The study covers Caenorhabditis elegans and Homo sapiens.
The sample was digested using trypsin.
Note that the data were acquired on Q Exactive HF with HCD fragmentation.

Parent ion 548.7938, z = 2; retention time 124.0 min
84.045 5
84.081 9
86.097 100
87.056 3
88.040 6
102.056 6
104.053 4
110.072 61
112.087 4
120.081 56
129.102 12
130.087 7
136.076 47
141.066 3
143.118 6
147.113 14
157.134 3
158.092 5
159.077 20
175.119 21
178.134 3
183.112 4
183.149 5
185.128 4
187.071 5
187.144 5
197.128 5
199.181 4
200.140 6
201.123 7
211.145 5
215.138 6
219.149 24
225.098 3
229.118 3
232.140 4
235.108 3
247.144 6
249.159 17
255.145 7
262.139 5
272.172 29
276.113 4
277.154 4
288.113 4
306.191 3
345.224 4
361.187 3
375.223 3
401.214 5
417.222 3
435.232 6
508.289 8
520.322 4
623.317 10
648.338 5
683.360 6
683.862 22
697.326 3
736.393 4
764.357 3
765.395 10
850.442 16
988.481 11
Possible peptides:
* FVNIDVFSR (confidence 98%)
Chemical formula: C51H77N13O14 | Share of listed intensity explained: 38% | Bonds covered: 5 of 8 | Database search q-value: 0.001 | Source protein: DNA repair and recombination protein RAD54-like (rad-54.l, G5EEN6)
Fragment ions:
- 86.097: immonium L/I
- 120.081: immonium F
- 219.149: a2
- 175.119: y1
- 850.442: y7
- 623.317: y5
- 508.289: y4
- 88.040: immonium D
- 247.144: b2
- 158.092: y1-NH3
- 736.393: y6
- 112.087: immonium R-NH3
- 361.187: b3
- 87.056: immonium N